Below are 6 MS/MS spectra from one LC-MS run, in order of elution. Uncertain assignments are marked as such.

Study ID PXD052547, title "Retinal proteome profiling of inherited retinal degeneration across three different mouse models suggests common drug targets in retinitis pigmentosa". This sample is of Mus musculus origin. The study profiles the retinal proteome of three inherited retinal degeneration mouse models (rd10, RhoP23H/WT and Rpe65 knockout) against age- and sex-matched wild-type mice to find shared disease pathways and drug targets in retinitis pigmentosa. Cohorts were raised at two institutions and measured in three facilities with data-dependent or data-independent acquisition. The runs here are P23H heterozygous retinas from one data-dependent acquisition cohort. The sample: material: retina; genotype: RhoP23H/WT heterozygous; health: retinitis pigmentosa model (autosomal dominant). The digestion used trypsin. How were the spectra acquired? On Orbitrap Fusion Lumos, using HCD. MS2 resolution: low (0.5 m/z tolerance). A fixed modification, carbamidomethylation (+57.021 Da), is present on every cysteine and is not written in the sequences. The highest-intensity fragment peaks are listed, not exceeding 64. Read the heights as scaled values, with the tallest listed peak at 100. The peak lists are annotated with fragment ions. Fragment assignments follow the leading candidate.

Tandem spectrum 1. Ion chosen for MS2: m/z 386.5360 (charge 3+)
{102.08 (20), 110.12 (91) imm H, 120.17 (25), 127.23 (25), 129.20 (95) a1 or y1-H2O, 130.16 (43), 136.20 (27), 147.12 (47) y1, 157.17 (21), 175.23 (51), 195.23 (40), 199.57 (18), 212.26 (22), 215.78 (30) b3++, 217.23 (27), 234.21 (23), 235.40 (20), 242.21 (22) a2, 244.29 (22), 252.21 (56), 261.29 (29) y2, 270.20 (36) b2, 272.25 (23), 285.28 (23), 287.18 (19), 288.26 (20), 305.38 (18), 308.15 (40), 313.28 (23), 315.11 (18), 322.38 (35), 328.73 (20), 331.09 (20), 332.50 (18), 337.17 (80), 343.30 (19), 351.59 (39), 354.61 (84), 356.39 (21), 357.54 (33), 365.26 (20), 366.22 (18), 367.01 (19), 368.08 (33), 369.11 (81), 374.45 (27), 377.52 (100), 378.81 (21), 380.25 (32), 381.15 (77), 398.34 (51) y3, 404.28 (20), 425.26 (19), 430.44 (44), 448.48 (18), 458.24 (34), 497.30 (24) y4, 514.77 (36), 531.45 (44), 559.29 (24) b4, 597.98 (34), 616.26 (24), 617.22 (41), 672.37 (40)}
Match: RLCETVHNK via the M+1 peak 0.99
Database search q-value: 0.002
Taxon: Mus musculus
Residues whose order the peaks leave open: R1-L2

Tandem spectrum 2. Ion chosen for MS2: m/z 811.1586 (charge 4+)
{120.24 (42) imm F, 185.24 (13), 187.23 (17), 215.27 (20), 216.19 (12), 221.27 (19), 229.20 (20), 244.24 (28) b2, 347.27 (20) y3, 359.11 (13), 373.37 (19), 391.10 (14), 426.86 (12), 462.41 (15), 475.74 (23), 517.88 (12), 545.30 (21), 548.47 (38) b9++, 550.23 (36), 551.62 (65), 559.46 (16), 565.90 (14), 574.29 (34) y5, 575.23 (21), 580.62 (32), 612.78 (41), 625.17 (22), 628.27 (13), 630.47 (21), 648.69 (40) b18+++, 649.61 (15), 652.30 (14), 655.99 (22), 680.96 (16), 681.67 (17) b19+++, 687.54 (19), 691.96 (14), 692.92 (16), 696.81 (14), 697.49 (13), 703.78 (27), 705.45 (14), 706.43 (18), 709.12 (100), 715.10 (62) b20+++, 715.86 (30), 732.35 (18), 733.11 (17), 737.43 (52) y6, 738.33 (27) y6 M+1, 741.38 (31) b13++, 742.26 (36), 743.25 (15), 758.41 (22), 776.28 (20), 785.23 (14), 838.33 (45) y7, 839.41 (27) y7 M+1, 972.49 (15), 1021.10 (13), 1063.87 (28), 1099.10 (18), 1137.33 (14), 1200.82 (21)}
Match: SRQELEQHSVDTASTSDAVTFITYVQSLK via the M+1 peak 0.75 / SRQELEQ[+0.9840]HSVDTASTSDAVTFITYVQSLK 0.10 / SRQ[+0.9840]ELEQHSVDTASTSDAVTFITYVQSLK 0.05
Taxon: Mus musculus

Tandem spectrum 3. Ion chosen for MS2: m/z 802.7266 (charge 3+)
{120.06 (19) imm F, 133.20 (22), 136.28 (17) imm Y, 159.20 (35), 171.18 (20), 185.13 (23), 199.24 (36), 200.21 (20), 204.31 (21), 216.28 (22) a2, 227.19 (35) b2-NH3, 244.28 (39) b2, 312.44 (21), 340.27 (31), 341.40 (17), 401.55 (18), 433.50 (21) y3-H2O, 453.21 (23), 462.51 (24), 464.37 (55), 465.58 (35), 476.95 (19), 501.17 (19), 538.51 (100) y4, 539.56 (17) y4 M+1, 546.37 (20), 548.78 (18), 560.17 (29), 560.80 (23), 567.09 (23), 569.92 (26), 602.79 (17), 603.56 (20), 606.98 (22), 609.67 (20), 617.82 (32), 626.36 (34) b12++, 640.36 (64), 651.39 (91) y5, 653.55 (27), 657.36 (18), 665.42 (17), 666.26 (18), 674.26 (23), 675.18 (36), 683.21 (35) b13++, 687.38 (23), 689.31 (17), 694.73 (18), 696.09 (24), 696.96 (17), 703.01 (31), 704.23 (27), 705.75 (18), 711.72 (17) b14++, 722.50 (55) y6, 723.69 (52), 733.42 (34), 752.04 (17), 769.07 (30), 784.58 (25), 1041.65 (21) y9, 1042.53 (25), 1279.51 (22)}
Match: DQSPASHEIATNLGDFAISLYR via the M+1 peak 0.20 / DQSPASHEIATN[+0.9840]LGDFAISLYR 0.20 / anything else 0.60

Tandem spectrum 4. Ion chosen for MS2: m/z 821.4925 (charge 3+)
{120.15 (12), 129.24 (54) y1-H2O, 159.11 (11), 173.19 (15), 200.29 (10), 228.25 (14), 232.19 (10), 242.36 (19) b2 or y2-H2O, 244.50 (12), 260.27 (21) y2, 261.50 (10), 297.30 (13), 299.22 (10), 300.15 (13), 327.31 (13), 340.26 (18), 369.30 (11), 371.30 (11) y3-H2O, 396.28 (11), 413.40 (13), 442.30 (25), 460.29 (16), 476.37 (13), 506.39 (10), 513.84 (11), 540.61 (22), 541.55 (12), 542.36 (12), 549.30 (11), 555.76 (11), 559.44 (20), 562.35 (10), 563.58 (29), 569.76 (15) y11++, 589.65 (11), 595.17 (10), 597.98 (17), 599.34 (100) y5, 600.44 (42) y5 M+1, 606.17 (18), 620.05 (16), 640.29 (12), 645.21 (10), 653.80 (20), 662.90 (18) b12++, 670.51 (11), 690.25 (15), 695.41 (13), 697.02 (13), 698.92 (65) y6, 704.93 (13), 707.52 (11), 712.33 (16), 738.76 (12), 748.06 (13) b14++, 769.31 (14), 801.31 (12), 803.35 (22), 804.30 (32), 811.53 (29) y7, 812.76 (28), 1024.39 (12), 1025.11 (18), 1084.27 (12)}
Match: IKPTTLQVENISIGGVLVPLELK via the M+1 peak 0.80 / anything else 0.20

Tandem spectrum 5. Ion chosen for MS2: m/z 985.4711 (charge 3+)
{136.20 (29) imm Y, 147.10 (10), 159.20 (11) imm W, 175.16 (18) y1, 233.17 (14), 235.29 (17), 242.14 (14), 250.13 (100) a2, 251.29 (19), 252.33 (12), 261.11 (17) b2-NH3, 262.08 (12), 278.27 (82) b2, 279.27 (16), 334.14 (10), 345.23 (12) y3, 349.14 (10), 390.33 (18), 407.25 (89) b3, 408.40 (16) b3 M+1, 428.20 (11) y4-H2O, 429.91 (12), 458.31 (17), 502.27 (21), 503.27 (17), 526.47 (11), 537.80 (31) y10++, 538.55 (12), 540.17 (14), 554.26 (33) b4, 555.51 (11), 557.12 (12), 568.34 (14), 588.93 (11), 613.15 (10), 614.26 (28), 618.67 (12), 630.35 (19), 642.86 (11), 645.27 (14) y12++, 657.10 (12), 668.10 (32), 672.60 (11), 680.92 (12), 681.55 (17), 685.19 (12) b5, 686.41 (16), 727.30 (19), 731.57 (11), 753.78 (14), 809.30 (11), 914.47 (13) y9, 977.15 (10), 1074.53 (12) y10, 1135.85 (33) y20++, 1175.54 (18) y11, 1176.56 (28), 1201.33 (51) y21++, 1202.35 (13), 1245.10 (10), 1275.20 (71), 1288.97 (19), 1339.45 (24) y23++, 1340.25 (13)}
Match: NYEFMWN[+0.9840]PHLGYILTCPSNLGTGLR 0.75 / anything else 0.25

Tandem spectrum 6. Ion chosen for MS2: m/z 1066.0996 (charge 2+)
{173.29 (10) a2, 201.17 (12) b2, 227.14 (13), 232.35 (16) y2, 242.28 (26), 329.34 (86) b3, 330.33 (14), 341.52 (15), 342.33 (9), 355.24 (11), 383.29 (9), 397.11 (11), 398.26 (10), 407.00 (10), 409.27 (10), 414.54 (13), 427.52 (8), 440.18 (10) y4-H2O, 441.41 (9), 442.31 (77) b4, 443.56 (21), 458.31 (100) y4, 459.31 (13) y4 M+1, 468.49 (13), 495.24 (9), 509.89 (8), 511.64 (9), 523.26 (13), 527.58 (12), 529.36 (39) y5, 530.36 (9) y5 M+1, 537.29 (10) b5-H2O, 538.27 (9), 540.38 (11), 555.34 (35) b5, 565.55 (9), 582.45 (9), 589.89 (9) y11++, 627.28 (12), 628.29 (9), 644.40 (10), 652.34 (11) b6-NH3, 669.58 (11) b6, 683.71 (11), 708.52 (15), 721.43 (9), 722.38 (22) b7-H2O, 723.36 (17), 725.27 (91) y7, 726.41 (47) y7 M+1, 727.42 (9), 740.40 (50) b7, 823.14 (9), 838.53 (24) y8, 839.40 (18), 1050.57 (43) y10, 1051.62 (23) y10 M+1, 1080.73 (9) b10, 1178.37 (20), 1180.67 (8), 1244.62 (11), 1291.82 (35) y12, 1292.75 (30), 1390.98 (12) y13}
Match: SLQLINAVLQPDLPVAPEGR via the M+1 peak 0.99
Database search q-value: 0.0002
Taxon: Mus musculus
Residues whose order the peaks leave open: S1-L2, P11-D12, P14-V15, P17-E18, G19-R20